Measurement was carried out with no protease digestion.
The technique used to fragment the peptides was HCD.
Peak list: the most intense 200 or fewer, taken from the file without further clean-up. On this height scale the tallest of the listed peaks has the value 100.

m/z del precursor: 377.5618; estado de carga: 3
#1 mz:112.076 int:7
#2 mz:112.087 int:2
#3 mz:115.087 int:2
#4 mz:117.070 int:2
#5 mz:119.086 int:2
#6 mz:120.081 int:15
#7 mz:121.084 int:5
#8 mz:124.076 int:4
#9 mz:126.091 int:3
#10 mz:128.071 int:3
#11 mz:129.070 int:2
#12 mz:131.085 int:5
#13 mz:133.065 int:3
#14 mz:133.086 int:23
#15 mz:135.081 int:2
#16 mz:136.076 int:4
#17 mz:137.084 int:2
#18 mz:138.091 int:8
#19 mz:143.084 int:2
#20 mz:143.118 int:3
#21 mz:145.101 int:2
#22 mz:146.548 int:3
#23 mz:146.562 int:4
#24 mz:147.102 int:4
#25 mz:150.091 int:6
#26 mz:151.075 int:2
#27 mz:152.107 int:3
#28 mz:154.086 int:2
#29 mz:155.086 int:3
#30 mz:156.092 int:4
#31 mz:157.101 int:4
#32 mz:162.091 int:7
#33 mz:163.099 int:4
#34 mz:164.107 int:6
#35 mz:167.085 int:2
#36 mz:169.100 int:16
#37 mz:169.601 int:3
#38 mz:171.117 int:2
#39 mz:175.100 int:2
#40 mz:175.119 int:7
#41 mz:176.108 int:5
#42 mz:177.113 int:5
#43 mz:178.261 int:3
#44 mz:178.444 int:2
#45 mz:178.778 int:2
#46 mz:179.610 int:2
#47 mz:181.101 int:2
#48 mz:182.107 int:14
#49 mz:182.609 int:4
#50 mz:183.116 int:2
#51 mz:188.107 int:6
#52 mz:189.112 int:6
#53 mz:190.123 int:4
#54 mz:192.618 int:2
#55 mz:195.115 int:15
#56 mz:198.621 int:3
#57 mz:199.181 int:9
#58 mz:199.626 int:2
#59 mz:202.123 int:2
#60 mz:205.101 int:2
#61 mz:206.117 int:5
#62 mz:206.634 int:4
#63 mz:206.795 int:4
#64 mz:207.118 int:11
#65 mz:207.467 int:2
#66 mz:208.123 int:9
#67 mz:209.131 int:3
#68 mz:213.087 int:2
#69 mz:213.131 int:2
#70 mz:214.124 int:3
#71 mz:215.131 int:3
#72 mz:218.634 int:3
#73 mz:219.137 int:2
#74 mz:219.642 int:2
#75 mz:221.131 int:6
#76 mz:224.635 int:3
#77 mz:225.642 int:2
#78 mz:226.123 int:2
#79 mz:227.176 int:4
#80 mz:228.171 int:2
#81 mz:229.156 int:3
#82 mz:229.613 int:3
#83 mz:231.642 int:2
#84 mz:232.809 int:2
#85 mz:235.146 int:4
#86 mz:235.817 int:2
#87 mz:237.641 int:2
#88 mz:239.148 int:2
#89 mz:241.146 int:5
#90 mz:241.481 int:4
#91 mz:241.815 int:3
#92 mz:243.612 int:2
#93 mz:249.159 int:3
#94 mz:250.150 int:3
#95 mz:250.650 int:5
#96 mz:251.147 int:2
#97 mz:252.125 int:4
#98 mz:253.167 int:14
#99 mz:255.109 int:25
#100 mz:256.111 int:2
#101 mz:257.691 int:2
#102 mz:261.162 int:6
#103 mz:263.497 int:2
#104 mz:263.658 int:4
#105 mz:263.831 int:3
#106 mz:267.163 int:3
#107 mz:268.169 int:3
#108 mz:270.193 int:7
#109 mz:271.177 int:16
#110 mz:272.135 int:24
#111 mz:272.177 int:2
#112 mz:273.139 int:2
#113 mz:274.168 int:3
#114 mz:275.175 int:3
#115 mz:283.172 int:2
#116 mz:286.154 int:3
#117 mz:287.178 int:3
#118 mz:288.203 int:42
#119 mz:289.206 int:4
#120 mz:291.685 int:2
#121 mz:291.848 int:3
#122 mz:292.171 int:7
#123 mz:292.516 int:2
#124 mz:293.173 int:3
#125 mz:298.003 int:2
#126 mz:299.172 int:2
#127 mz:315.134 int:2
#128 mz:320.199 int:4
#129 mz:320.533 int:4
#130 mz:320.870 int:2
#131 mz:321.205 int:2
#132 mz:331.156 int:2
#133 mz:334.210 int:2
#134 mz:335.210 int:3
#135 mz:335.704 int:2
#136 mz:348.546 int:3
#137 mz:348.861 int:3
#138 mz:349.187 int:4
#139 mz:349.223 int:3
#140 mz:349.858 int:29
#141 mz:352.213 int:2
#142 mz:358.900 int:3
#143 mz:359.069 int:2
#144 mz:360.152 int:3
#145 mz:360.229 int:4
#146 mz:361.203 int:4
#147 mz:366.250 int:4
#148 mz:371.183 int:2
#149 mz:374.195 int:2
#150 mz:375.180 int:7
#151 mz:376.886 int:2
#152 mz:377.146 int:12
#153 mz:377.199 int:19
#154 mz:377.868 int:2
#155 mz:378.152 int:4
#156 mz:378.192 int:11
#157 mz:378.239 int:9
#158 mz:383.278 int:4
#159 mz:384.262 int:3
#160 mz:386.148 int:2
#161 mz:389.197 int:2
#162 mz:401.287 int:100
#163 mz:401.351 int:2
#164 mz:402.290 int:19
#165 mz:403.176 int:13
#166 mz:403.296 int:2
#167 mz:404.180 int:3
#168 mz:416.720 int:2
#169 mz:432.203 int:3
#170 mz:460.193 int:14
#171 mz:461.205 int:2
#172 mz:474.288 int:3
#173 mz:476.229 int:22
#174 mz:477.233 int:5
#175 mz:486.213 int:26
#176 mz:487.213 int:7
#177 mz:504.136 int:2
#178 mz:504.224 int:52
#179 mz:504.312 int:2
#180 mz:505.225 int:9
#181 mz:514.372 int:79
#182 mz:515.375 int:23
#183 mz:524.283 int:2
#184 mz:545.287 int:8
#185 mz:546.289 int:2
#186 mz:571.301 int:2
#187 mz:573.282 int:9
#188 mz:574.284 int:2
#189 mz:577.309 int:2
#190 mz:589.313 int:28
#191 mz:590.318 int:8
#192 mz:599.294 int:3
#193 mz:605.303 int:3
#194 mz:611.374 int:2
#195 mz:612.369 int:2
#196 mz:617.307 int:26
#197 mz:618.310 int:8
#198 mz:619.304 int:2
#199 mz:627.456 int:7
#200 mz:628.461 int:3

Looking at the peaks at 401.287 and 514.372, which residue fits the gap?
Measured gap 113.085 versus residue mass 113.084: a match to leucine or isoleucine (L/I).

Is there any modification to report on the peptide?
No, none.

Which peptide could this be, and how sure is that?
DRMTLLLRL
Match probability: 99%

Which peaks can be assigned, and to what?
112.087 (imm. R-NH3); 199.181 (int(LL-CO)); 227.176 (int(LL)); 243.612 (b4-H2O++); 255.109 (b2-NH3); 256.111 (b2-NH3 13C); 257.691 (y4++); 270.193 (y2-H2O); 271.177 (y2-NH3); 272.135 (b2); 272.177 (y2-NH3 13C); 273.139 (b2 13C); 288.203 (y2); 289.206 (y2 13C); 371.183 (int(RMT-H2O)); 375.180 (a3); 383.278 (y3-H2O); 384.262 (y3-NH3); 386.148 (b3-NH3); 389.197 (int(RMT)); 401.287 (y3); 402.290 (y3 13C); 403.176 (b3); 403.296 (y3 13C2); 404.180 (b3 13C); 476.229 (a4); 477.233 (a4 13C); 486.213 (b4-H2O); 487.213 (b4-H2O 13C); 504.224 (b4); 505.225 (b4 13C); 514.372 (y4); 515.375 (y4 13C); 589.313 (a5); 590.318 (a5 13C); 599.294 (b5-H2O); 617.307 (b5); 618.310 (b5 13C); 627.456 (y5); 628.461 (y5 13C)

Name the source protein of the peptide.
Centromere protein H (CENPH, Q9H3R5), residues 38 to 46.